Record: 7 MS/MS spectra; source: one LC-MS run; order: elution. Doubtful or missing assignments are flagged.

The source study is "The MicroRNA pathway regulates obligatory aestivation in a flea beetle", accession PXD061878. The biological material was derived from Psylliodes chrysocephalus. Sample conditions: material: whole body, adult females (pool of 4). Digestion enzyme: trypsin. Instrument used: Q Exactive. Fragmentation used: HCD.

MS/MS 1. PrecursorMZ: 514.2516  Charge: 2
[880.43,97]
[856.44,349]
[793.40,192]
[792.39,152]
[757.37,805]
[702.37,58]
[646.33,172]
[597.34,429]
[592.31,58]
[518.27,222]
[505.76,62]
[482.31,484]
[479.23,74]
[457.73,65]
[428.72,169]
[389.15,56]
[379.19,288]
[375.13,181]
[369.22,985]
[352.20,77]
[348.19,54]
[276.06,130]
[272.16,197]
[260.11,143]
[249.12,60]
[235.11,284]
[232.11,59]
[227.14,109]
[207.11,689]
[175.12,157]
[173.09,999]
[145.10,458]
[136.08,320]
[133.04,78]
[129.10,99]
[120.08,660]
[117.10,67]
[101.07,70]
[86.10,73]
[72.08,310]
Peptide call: AYAEIMNSK selected as M+1 - 80% / none of these - 20%
Assigned peaks: 348.19 -> y3 | 479.23 -> y4 | 592.31 -> y5 | 792.39 -> y7 | 235.11 -> b2 | 129.10 -> y1-H2O | 207.11 -> a2 | 86.10 -> Imm-L/I | 136.08 -> Imm-Y | 793.40 -> y7 13C

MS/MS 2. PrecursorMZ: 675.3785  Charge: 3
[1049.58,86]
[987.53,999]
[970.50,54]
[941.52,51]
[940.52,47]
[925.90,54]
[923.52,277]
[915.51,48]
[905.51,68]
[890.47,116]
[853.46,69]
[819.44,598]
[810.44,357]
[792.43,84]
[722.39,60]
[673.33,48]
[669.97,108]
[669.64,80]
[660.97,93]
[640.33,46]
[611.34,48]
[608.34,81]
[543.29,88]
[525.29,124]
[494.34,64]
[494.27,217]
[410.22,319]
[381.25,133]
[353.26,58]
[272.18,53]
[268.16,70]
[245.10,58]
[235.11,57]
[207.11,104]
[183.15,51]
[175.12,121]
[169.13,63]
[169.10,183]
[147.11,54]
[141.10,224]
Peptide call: IAQETPIGLIPAPNSFNLK selected as M+1 - 99%
Assigned peaks: 147.11 -> y1 | 608.34 -> y5 | 722.39 -> y6 | 819.44 -> y7 | 410.22 -> y7^2 | 890.47 -> y8 | 987.53 -> y9 | 494.27 -> y9^2 | 640.33 -> b6 | 810.44 -> b8 | 923.52 -> b9 | 970.50 -> y9-NH3 | 792.43 -> b8-H2O | 905.51 -> b9-H2O | 141.10 -> internal PA-CO | 169.10 -> internal PA | 207.11 -> internal SF-CO | 235.11 -> internal SF | 268.16 -> internal PIG | 381.25 -> internal PIGL | 494.34 -> internal PIGLI | 673.33 -> internal PNSFNL

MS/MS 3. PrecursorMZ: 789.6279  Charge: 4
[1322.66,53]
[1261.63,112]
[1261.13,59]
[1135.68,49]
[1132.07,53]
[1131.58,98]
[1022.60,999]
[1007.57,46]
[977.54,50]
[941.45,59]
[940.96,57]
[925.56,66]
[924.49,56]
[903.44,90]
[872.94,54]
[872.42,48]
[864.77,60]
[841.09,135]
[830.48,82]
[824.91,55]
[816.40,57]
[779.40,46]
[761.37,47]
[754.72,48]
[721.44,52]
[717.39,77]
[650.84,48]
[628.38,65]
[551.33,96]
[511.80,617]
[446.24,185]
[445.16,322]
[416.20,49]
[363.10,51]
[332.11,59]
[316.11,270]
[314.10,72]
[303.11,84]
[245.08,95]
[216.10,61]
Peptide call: ISSC[Carbamidomethyl]DAPDTTLLHWAADGEHFLTATTAPR selected as M+1 - 90%
Assigned peaks: 717.39 -> y7 | 830.48 -> y8 | 977.54 -> y9 | 650.84 -> y12^2 | 779.40 -> y15^2 | 872.42 -> y16^2 | 940.96 -> y17^2 | 1261.13 -> y23^2 | 841.09 -> y23^3 | 864.77 -> y24^3 | 1261.63 -> y23^2 13C

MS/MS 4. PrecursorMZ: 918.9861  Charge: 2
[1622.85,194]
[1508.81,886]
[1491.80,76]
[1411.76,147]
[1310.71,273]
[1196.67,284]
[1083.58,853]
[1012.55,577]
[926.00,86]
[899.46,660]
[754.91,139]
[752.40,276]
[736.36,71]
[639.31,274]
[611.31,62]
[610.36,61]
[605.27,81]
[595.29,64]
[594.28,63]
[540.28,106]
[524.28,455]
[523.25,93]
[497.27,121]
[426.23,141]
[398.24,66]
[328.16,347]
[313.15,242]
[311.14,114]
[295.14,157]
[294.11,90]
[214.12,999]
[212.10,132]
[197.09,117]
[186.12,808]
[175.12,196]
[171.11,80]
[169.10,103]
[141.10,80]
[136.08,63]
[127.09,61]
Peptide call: NVNPTNLALFIDSYVR selected as M+1 - 99%
Assigned peaks: 175.12 -> y1 | 524.28 -> y4 | 639.31 -> y5 | 752.40 -> y6 | 899.46 -> y7 | 1012.55 -> y8 | 1083.58 -> y9 | 1196.67 -> y10 | 1310.71 -> y11 | 1411.76 -> y12 | 1508.81 -> y13 | 754.91 -> y13^2 | 1622.85 -> y14 | 214.12 -> b2 | 328.16 -> b3 | 1491.80 -> y13-NH3 | 197.09 -> b2-NH3 | 311.14 -> b3-NH3 | 736.36 -> b7-NH3 | 186.12 -> a2 | 212.10 -> internal NP | 295.14 -> internal NPT-H2O | 313.15 -> internal NPT | 426.23 -> internal PTNL | 497.27 -> internal PTNLA | 610.36 -> internal PTNLAL | 136.08 -> Imm-Y

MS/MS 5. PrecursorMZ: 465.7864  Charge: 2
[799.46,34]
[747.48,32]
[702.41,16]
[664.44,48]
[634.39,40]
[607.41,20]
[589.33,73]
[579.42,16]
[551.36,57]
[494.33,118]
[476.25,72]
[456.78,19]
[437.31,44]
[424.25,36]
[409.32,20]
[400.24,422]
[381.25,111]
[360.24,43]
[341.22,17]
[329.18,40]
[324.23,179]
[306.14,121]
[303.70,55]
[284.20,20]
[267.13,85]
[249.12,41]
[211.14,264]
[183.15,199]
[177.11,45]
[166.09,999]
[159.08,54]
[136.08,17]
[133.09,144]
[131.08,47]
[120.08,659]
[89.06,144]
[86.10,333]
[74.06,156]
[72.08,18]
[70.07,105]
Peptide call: IPIIGLGTF - 98%
Assigned peaks: 166.09 -> y1 | 267.13 -> y2 | 211.14 -> b2 | 324.23 -> b3 | 437.31 -> b4 | 494.33 -> b5 | 607.41 -> b6 | 664.44 -> b7 | 249.12 -> y2-H2O | 306.14 -> y3-H2O | 476.25 -> y5-H2O | 589.33 -> y6-H2O | 702.41 -> y7-H2O | 799.46 -> y8-H2O | 747.48 -> b8-H2O | 183.15 -> a2 | 409.32 -> a4 | 579.42 -> a6 | 456.78 -> parent-H2O^2 | 131.08 -> internal GT-CO | 159.08 -> internal GT | 284.20 -> internal IIG | 329.18 -> internal GLGT | 341.22 -> internal IGLG | 381.25 -> internal PIIG | 551.36 -> internal PIIGLG | 70.07 -> Imm-P | 74.06 -> Imm-T | 86.10 -> Imm-L/I | 120.08 -> Imm-F

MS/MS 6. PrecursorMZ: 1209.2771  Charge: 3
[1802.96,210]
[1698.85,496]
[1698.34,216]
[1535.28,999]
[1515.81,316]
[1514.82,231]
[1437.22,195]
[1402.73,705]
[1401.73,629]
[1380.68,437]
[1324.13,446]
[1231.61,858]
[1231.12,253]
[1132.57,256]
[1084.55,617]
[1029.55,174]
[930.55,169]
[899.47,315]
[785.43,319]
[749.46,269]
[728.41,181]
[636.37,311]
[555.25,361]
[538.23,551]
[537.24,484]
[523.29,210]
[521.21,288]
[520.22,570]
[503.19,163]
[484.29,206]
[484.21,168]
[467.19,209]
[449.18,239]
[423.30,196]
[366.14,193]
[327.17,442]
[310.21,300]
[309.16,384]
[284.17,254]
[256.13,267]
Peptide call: NNPGTAPVILWC[Carbamidomethyl]EGGPSASSLLGLFGQN[Deamidated]GPFSLHK selected as M+2 - 50% / NNPGTAPVILWC[Carbamidomethyl]EGGPSASSLLGLFGQ[Deamidated]NGPFSLHK selected as M+2 - 35% / NNPGTAPVILWC[Carbamidomethyl]EGGPSASSLLGLFGQNGPFSLHK selected as M+3 - 5%
Assigned peaks, taking the likeliest candidate: 284.17 -> y2 | 484.29 -> y4 | 728.41 -> y6 | 785.43 -> y7 | 1402.73 -> y13 | 1515.81 -> y14 | 1802.96 -> y17 | 1029.55 -> y20^2 | 1324.13 -> y25^2 | 1380.68 -> y26^2 | 1437.22 -> y27^2 | 1535.28 -> y29^2 | 1698.34 -> y33^2 | 1132.57 -> y33^3 | 484.21 -> b5 | 555.25 -> b6 | 366.14 -> b4-NH3 | 467.19 -> b5-NH3 | 537.24 -> b6-H2O | 538.23 -> b6-NH3 | 256.13 -> internal PGT | 310.21 -> internal PVI | 327.17 -> internal PGTA | 423.30 -> internal PVIL | 523.29 -> internal PGTAPV | 1698.85 -> y33^2 13C

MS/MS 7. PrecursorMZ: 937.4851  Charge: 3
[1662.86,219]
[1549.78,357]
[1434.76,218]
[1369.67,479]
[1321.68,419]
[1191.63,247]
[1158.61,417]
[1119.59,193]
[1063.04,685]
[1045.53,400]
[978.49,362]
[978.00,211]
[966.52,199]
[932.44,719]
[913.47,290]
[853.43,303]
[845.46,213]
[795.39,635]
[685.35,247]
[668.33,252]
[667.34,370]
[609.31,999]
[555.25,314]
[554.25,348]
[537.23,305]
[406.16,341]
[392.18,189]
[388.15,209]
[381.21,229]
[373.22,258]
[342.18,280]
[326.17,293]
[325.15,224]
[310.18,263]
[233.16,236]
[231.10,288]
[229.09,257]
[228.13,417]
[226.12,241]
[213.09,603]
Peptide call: ETLNNLGLEYLDLYLIHWPMAYK selected as M+1 - 99%
Assigned peaks: 310.18 -> y2 | 381.21 -> y3 | 609.31 -> y5 | 795.39 -> y6 | 932.44 -> y7 | 1045.53 -> y8 | 1158.61 -> y9 | 1321.68 -> y10 | 1434.76 -> y11 | 1549.78 -> y12 | 1662.86 -> y13 | 913.47 -> y14^2 | 978.00 -> y15^2 | 1063.04 -> y17^2 | 1119.59 -> y18^2 | 231.10 -> b2 | 685.35 -> b6 | 213.09 -> b2-H2O | 326.17 -> b3-H2O | 554.25 -> b5-H2O | 555.25 -> b5-NH3 | 667.34 -> b6-H2O | 228.13 -> internal LN | 229.09 -> internal NN | 342.18 -> internal LNN | 392.18 -> internal YLD | 978.49 -> y15^2 13C